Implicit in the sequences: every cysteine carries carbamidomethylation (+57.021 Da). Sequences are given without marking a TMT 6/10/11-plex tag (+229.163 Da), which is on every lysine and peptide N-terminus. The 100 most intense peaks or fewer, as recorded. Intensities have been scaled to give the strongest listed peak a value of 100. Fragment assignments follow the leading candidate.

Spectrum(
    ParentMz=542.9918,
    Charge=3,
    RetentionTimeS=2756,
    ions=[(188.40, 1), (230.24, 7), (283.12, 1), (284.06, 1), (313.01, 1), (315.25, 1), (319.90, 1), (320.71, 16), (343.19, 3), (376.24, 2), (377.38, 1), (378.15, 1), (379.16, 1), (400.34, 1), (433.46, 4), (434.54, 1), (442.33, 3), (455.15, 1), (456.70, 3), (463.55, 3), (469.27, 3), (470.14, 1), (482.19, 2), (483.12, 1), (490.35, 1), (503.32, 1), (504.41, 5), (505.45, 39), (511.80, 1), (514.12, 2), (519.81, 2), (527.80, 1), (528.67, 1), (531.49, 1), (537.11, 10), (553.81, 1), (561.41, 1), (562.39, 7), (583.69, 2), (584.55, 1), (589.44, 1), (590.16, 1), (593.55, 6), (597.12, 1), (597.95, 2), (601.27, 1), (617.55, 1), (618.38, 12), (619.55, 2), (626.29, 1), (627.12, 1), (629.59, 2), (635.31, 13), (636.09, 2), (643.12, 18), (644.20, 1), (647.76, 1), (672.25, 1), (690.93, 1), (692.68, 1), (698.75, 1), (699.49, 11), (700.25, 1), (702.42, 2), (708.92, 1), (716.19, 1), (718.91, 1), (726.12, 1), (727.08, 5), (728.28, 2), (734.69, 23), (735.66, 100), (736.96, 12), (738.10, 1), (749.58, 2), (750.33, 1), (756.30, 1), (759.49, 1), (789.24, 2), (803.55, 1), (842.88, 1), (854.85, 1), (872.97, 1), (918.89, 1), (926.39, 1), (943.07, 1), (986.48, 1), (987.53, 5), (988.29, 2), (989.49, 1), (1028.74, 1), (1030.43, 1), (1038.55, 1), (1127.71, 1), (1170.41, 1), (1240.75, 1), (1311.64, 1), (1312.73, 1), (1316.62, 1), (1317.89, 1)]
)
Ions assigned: 343.19 = b1, 376.24 = y1, 377.38 = y1 isotope, 433.46 = y2, 434.54 = y2 isotope, 442.33 = b2, 463.55 = y7^2, 504.41 = y3, 505.45 = b7^2, 519.81 = y8^2, 537.11 = parent-H2O^3, 562.39 = b8^2, 593.55 = y9^2, 597.95 = b9^2, 618.38 = y4, 619.55 = y4 isotope, 643.12 = y10^2
Interpretation: LVFLGLDNAGK with a sodium ion in place of a proton (+21.982 Da); the site is not settled [90%]

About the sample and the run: Organism: Homo sapiens. Sample details: material: cell line lysate. Digestion was done with trypsin. Tandem mass spectra were obtained on Orbitrap Fusion by means of CID fragmentation. Fragments were measured at unit resolution, so match them within 0.5 m/z.